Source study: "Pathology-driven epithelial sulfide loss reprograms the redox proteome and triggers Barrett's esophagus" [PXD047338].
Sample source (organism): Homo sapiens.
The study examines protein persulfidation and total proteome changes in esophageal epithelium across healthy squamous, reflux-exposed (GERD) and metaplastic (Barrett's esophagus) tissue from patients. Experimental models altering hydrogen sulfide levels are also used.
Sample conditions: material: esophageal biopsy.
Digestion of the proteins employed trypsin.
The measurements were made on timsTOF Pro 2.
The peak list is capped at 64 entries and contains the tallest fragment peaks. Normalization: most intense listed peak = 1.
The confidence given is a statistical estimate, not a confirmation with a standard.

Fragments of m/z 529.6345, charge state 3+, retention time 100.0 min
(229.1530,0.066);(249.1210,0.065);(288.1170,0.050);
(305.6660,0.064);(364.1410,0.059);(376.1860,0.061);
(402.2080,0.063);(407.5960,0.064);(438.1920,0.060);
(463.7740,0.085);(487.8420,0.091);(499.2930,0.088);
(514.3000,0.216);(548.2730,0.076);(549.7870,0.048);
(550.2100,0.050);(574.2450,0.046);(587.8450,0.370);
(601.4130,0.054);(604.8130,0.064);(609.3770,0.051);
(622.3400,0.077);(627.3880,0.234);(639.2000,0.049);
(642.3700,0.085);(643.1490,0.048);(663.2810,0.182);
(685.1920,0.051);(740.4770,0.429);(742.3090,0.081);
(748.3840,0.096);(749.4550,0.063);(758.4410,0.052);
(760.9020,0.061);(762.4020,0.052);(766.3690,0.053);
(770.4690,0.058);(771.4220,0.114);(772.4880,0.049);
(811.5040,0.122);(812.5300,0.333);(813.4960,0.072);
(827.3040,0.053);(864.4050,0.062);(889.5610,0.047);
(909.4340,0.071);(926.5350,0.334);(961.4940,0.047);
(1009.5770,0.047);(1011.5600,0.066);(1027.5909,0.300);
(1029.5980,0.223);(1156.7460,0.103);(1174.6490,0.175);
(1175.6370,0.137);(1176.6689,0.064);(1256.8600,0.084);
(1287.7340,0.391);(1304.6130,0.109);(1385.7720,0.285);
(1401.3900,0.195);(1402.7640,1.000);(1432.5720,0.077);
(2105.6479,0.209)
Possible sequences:
1. AIDLFTDAIKLNPR	very strong, 99%
Modified residues: none
Chemical formula: C72H119N19O21
Precursor error: -0.7 ppm
Explained intensity: 44%
Stretches of unproven order: L11-R14
Explained peaks: 249.1210 is internal-FT; 288.1170 is internal-TDA; 376.1860 is internal-DLF; 463.7740 is y8²⁺; 499.2930 is y4; 514.3000 is y9²⁺; 627.3880 is y5; 740.4770 is y6; 758.4410 is y13²⁺; 811.5040 is y7; 926.5350 is y8; 1009.5770 is y9-H2O; 1027.5909 is y9; 1174.6490 is y10; 1287.7340 is y11; 1402.7640 is y12